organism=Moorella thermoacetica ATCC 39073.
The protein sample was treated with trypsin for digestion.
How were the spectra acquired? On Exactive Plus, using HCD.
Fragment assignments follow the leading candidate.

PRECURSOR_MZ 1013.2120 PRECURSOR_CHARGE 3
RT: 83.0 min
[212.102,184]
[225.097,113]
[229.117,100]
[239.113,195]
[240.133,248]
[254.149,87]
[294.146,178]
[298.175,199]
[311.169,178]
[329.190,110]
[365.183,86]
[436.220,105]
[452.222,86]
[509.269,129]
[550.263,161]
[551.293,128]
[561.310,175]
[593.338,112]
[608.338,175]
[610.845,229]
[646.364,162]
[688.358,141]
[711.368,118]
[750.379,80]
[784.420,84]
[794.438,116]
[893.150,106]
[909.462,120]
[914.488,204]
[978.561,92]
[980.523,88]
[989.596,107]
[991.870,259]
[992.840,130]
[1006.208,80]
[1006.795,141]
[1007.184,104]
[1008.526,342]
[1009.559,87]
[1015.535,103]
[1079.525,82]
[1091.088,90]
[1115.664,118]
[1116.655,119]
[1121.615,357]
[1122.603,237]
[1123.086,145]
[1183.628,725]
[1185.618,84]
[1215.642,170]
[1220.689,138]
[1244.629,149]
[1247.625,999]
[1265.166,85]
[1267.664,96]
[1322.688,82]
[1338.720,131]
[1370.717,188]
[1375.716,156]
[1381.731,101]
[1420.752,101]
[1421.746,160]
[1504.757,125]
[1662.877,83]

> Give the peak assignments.
294.146 -> y2, 365.183 -> y3, 436.220 -> y4, 550.263 -> y5, 750.379 -> y7, 1079.525 -> y10, 1247.625 -> y12, 1375.716 -> y13, 688.358 -> y13++, 1504.757 -> y14, 909.462 -> y17++, 1015.535 -> y19++, 1122.603 -> y21++, 1215.642 -> y23++, 1265.166 -> y24++, 1370.717 -> y26++, 298.175 -> b3, 509.269 -> b5, 608.338 -> b6, 794.438 -> b8, 1008.526 -> b10, 1121.615 -> b11, 1220.689 -> b12, 1420.752 -> b14, 1662.877 -> b16, 914.488 -> y9-CH4SO, 1183.628 -> y12-CH4SO, 1338.720 -> y26-CH4SO++, 991.870 -> parent-CH4SO+++, 1007.184 -> parent-H2O+++, 212.102 -> PN internal, 229.117 -> DL internal, 311.169 -> PNV internal, 1421.746 -> b14 13C

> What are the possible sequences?
VPTPNVSVVDLVAELEKPATVESINAAM[Oxidation]K
Reliability: fairly high
Lower-ranked matches: none close

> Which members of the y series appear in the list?
y2, y3, y4, y5, y7, y10, y12, y13, y14, y17, y19, y21, y23, y24 and y26.

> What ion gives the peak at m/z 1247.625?
Peak m/z 1247.625 -> y12: the last 12 residues (PATVESINAAMK), charge 1+.